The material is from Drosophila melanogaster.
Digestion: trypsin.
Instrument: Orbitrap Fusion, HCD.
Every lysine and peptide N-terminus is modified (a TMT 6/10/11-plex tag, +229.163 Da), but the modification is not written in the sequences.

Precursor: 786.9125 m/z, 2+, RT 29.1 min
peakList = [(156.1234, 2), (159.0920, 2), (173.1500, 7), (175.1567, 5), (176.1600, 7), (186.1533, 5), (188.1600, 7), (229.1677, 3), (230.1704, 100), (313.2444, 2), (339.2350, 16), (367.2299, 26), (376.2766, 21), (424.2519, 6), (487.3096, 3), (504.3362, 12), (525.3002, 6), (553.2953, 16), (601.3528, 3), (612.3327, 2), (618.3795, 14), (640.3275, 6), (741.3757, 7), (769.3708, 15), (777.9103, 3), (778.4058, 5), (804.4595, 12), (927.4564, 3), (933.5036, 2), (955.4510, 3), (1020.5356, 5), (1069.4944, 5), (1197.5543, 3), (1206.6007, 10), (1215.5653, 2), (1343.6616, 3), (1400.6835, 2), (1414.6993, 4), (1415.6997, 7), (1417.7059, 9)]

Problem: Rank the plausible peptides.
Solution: HGESEWNQK, 0.99

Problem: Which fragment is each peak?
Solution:
ion	m/z
imm(W)	159.09
intact tag	230.17
a1+	339.24
b1+	367.23
y1+	376.28
b2+	424.25
y2-NH3+	487.31
y2+	504.34
a3+	525.30
b3+	553.30
y3-NH3+	601.35
a4+	612.33
y3+	618.38
b4+	640.33
a5+	741.38
b5+	769.37
prec-H2O++	777.91
prec-NH3++	778.41
y4+	804.46
a6+	927.46
y5+	933.50
b6+	955.45
y6+	1020.54
b7+	1069.49
b8+	1197.55
y8+	1206.60

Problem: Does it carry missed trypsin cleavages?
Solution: No.